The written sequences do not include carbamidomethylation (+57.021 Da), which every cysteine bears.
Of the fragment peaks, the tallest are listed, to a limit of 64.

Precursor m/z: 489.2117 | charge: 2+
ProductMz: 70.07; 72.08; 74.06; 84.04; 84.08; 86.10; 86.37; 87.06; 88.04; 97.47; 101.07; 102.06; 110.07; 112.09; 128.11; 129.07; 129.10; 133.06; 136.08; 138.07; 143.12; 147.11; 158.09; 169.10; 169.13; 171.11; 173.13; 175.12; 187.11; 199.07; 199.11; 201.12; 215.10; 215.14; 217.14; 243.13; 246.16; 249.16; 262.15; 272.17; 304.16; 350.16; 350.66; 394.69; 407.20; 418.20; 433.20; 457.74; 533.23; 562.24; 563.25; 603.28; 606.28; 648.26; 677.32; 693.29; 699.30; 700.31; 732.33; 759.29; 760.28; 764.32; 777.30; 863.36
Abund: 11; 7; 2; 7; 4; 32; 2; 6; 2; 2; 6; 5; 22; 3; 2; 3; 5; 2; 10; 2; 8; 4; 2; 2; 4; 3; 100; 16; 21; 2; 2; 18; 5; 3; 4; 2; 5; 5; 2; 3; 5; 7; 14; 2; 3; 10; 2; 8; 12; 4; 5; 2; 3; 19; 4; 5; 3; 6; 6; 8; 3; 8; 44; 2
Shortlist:
1. SLEDDNER, almost certain, 99%
PTMs: none
Precursor mass error: -0.9 ppm
Backbone bonds with an ion: 6 of 7
Source protein: ERC protein 2 (Erc2, Q6PH08)
Location: 321-328
Organism: Mus musculus
Residues the ladder does not order: S1-L2
Fragment ions:
175.12	y(1)
304.16	y(2)
418.20	y(3)
533.23	y(4)
648.26	y(5)
777.30	y(6)
201.12	b(2)
158.09	y(1)-NH3
759.29	y(6)-H2O
760.28	y(6)-NH3
173.13	a(2)
215.14	internal LE-CO
243.13	internal LE
84.04	imm E-H2O
86.10	imm L/I
87.06	imm N
88.04	imm D
102.06	imm E
112.09	imm R-NH3

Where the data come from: Sample from Mus musculus. enzyme=trypsin. These are HCD spectra acquired on Q Exactive Plus.